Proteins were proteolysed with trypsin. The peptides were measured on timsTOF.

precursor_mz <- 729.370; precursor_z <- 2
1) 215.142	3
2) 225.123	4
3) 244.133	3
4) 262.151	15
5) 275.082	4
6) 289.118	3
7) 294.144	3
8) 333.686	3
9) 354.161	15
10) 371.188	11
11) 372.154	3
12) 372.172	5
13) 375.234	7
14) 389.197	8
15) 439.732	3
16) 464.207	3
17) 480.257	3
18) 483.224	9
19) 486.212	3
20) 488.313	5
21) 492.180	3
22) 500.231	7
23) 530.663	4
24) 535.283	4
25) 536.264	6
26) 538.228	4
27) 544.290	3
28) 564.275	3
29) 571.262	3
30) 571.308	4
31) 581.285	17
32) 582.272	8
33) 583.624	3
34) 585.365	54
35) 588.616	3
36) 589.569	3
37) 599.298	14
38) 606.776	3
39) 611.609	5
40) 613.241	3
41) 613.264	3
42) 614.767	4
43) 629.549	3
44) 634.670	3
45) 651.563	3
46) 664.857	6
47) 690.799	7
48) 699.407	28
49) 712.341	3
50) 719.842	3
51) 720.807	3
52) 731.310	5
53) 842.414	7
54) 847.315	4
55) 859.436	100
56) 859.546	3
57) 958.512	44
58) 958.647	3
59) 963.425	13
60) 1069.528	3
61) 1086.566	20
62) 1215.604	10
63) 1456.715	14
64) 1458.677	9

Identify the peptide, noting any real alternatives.
ELEQVC[Carbamidomethyl]NPIISR (prob. 0.99)

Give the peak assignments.
ion	m/z
a2	215.142
b2-H2O	225.123
y2-H2O	244.133
y2	262.151
b3-H2O	354.161
int LEQ	371.188
b3	372.172
y3	375.234
y4	488.313
b4	500.231
y9-NH3++	535.283
a5	571.308
b5-H2O	581.285
b5-NH3	582.272
y5	585.365
b5	599.298
y11++	664.857
y6	699.407
y7-NH3	842.414
y7	859.436
y8	958.512
y9-NH3	1069.528
y9	1086.566
y10	1215.604